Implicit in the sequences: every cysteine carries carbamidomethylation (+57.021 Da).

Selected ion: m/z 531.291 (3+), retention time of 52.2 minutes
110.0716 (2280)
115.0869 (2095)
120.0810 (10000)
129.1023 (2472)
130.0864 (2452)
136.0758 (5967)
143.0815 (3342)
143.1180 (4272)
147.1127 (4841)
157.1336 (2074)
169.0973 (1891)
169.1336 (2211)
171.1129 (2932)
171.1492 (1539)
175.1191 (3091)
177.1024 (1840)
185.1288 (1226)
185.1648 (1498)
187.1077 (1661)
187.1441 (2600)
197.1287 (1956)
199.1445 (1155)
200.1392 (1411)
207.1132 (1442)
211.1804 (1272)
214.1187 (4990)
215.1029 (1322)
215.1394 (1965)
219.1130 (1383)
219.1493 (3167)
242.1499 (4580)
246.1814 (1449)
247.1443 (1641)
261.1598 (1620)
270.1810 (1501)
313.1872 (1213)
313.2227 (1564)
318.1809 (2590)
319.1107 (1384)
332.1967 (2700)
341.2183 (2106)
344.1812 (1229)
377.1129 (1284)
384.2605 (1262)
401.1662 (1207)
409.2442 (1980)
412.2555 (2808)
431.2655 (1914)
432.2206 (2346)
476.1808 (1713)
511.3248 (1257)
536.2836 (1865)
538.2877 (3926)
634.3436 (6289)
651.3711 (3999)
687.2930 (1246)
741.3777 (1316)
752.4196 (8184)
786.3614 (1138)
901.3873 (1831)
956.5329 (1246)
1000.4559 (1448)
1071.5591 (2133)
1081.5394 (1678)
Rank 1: AGLVAVDDVTLEYVK, very strong
Share of listed intensity explained: 40%; Bonds covered: 11 of 14; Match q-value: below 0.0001; Source protein: 3-isopropylmalate dehydratase large subunit (leuC3, Q0K8G8); Location: 230-244; Protein's organism: Cupriavidus necator; Neutral mass: 1590.851 Da
Ion assignments: 147.1127: y1 | 246.1814: y2 | 409.2442: y3 | 538.2877: y4 | 651.3711: y5 | 752.4196: y6 | 1081.5394: y9 | 242.1499: b3 | 341.2183: b4 | 412.2555: b5 | 511.3248: b6 | 741.3777: b8 | 129.1023: y1-H2O | 130.0864: y1-NH3 | 634.3436: y5-NH3 | 313.2227: a4 | 384.2605: a5 | 270.1810: internal-GLV | 344.1812: internal-TLE | 401.1662: internal-AVDD | 136.0758: imm Y

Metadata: Species sampled: Cupriavidus necator H16. The study asks how the chemolithoautotroph Cupriavidus necator H16 allocates its proteome across growth conditions. Cells were grown in chemostats limited by fructose, formate, succinate or ammonium, with the dilution (growth) rate raised stepwise from 0.05 to 0.25 per hour. Steady-state proteomes were quantified label-free and used to constrain a resource balance analysis model. Conditions of this sample: strain: H16 (DSM 428); genome: GCA_000009285.2; material: whole cells; setting: chemostat steady state; medium: minimal medium, ammonium limitation (fructose carbon source); dilution rate: 0.20 per hour. Protease used: trypsin. MS/MS on Q Exactive HF, fragmentation by HCD.